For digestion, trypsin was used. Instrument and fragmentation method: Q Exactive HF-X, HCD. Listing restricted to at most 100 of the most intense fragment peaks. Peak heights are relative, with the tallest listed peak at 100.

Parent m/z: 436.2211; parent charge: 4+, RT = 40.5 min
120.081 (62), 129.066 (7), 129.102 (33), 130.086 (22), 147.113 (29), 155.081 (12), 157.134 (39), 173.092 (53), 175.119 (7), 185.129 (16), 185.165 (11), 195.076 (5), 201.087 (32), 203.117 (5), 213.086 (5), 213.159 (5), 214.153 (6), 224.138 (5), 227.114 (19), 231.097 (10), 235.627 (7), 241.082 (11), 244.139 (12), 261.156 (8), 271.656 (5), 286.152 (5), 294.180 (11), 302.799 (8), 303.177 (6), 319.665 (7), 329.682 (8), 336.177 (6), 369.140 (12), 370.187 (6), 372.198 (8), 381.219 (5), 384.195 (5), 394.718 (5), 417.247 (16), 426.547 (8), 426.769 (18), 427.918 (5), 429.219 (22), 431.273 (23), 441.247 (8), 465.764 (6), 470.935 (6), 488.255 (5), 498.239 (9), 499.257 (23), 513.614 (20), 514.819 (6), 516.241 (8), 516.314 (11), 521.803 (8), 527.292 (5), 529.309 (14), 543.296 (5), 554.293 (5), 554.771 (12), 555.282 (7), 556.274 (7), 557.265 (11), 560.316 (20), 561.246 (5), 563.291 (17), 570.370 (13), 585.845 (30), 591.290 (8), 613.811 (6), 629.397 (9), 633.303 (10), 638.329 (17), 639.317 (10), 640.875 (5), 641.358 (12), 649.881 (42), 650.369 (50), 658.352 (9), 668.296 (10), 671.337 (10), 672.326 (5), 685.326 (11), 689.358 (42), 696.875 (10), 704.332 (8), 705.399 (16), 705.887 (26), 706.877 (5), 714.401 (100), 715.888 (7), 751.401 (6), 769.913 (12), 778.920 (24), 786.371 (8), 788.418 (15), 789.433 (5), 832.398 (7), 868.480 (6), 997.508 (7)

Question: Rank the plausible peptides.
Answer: {"SRQGSTQGRLDDFFK": 0.99}

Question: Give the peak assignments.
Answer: F immonium at 120.081, y1-H2O at 129.102, y1-NH3 at 130.086, y1 at 147.113, b2-NH3 at 227.114, b2 at 244.139, y2 at 294.180, b3 at 372.198, b4 at 429.219, y3 at 441.247, b5-H2O at 498.239, y8++ at 499.257, y9-NH3++ at 554.771, y4 at 556.274, y9++ at 563.291, y10++ at 613.811, y8 at 997.508

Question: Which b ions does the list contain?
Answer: b2, b3 and b4.

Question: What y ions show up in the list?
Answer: y1, y2, y3, y4, y8, y9 and y10.

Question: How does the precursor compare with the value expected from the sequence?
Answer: The m/z should be 436.2209 in theory, so the error is +0.5 ppm.

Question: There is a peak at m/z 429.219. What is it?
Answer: What appears at m/z 429.219 is b4, namely the first 4 residues (SRQG), charge 1+.